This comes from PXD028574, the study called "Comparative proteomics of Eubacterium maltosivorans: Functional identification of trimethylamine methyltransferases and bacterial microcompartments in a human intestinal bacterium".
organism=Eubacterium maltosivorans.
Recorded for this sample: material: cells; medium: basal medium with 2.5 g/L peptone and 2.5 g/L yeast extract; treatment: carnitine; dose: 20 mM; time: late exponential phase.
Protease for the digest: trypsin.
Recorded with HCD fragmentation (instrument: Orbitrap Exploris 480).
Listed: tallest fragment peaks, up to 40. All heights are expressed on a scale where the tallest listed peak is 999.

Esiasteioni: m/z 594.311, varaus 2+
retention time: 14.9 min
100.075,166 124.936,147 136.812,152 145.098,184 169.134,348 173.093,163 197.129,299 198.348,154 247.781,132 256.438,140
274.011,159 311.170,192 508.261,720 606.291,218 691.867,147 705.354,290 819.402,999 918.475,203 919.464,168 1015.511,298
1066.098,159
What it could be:
  ATPVNVDMAAAK | fairly confident
Molecular formula: C50H86N14O17S | Intensity explained: 72% | Bond coverage: 5 of 11 | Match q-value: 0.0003 | Protein's organism: Eubacterium maltosivorans | Neutral mass: 1186.607 Da
Ions assigned: 606.291 [y6] | 705.354 [y7] | 819.402 [y8] | 918.475 [y9] | 1015.511 [y10] | 508.261 [y10++] | 173.093 [b2] | 145.098 [a2] | 169.134 [int PV-CO] | 197.129 [int PV] | 311.170 [int PVN]